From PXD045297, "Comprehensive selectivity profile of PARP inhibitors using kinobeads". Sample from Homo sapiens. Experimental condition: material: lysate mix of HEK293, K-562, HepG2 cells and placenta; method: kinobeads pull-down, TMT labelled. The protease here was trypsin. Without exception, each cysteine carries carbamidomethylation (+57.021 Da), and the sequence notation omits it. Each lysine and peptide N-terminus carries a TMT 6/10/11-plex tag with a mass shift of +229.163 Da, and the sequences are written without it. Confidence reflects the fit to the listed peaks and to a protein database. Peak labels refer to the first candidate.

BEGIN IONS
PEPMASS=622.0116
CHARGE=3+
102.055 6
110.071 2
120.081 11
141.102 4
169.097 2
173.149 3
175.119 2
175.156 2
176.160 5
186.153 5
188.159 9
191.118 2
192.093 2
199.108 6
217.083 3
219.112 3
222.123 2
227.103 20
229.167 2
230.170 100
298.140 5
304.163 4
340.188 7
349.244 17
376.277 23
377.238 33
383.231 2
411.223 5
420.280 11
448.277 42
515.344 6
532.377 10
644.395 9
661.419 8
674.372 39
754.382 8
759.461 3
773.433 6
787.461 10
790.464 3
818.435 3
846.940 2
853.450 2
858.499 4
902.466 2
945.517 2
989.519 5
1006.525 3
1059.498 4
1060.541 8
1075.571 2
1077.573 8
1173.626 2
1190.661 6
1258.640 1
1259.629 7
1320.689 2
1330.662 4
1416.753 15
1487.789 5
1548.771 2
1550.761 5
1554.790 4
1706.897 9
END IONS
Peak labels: Imm-E at 102.055 | Imm-F at 120.081 | internal AP-CO at 141.102 | internal AP at 169.097 | internal PE-CO at 199.108 | internal SE at 217.083 | internal PE at 227.103 | cleaved tag at 230.170 | internal APE at 298.140 | internal PEI at 340.188 | a1 at 349.244 | y1 at 376.277 | b1 at 377.238 | internal APEI at 411.223 | a2 at 420.280 | b2 at 448.277 | y2-NH3 at 515.344 | y2 at 532.377 | y3-NH3 at 644.395 | y3 at 661.419 | b4 at 674.372 | a5 at 759.461 | y4-NH3 at 773.433 | b5 at 787.461 | y4 at 790.464 | b6 at 858.499 | y5-NH3 at 902.466 | b7 at 945.517 | y6-NH3 at 989.519 | y6 at 1006.525 | y7-NH3 at 1060.541 | y7 at 1077.573 | y8-NH3 at 1173.626 | y8 at 1190.661 | y10 at 1416.753 | y11 at 1487.789
Rank 1: FAPEIASEEERK (confidence 0.99)
PTMs: only the fixed ones
Formula: C77[13C]8H136N18[15N]2O26
Monoisotopic mass: 1863.0144 Da
Matched intensity: 82%
Bonds covered: 10 of 11
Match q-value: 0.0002
Taxon: Homo sapiens
Neutral mass: 1863.013 Da
Peptide ends: one end was not made by the enzyme